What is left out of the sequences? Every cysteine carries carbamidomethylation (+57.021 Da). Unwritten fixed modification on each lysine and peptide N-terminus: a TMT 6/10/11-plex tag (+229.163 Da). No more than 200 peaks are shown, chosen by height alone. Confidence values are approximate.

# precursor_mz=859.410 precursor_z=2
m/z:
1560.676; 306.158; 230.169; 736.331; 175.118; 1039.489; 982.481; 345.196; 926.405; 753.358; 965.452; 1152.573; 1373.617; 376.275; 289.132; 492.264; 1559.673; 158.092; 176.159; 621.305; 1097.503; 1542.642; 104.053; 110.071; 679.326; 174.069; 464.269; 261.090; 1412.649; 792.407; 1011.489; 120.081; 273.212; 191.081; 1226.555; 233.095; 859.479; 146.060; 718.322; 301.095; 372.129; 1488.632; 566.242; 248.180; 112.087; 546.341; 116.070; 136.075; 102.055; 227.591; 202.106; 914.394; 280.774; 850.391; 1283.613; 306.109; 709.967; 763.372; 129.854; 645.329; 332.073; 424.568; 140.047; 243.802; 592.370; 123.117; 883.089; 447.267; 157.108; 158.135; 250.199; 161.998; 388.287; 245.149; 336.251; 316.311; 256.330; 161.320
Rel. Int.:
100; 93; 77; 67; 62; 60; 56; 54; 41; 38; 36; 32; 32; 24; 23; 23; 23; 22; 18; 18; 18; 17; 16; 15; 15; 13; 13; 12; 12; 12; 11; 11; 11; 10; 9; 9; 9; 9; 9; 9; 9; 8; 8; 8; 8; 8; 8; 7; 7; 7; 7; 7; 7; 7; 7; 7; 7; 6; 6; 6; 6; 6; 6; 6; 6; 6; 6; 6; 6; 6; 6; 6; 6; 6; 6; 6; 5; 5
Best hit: DFEDW(+3.99)LLMEMR
Estimated confidence: probable
Elemental formula: C73[13C]4H117N16[15N]O23S2
Monoisotopic mass: 1716.8054 Da
Explained intensity: 64%
Backbone bonds with an ion: 10 of 10
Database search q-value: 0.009
Observed mass: 1716.805 Da
Residues the ladder does not order: none
Annotated peaks: imm. E = 102.055; imm. M = 104.053; imm. R-NH3 = 112.087; imm. F = 120.081; y1-H2O = 157.108; y1-NH3 = 158.092; y1 = 175.118; cleaved tag = 230.169; internal-ME-CO = 233.095; internal-ME = 261.090; y2-NH3 = 289.132; internal-DW(+3.99) = 306.109; y2 = 306.158; b1 = 345.196; a2 = 464.269; b2 = 492.264; y4 = 566.242; b3 = 621.305; y5 = 679.326; b4-H2O = 718.322; b4 = 736.331; y6 = 792.407; b5 = 926.405; y7-NH3 = 965.452; y7 = 982.481; a6 = 1011.489; b6 = 1039.489; y8 = 1097.503; b7 = 1152.573; y9 = 1226.555; b8 = 1283.613; y10 = 1373.617; b9 = 1412.649

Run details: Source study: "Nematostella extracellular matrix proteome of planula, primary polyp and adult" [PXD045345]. Taxonomy: Nematostella vectensis. Peptides were produced with trypsin as the protease. Acquisition was done on Q Exactive.